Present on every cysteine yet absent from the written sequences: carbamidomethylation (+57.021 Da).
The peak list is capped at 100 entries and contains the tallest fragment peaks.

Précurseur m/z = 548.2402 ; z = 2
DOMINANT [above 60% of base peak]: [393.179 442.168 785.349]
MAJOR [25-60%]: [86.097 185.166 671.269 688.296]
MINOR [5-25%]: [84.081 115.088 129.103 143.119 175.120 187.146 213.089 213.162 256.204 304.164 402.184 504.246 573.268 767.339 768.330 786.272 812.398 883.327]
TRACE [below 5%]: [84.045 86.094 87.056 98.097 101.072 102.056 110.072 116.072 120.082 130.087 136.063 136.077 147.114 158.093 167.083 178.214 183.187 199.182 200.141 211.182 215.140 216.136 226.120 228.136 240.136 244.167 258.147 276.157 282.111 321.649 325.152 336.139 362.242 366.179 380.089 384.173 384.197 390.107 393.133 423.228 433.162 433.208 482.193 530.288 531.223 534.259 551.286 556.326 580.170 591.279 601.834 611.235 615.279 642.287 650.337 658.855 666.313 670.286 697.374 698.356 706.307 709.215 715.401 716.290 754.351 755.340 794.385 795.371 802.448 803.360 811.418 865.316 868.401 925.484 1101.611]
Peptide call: IVT[+79.9663]EFLLT[+79.9663]
How sure: 99%
Formula: C45H76N8O19P2; Theoretical neutral mass: 1094.4702 Da; Mass error: -4.0 ppm; Neutral mass: 1094.466 Da; Order not shown by the fragments: I1-V2, T3-E4, L6-T8
Annotated peaks: 84.045 imm(E-H2O), 86.097 imm(L/I), 102.056 y1-H3PO4, 120.082 imm(F), 185.166 a2, 213.162 b2, 215.140 y2-H3PO4, 366.179 a3, 573.268 y4, 642.287 a5, 670.286 b5, 785.349 y6-H3PO4, 865.316 y6-H2O, 883.327 y6

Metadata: Source organism: Borreliella burgdorferi. Recorded for this sample: run type: fraction series; strain: B31-5A4; extract: total proteome, high pH reversed-phase fractionation; fraction: fraction 3.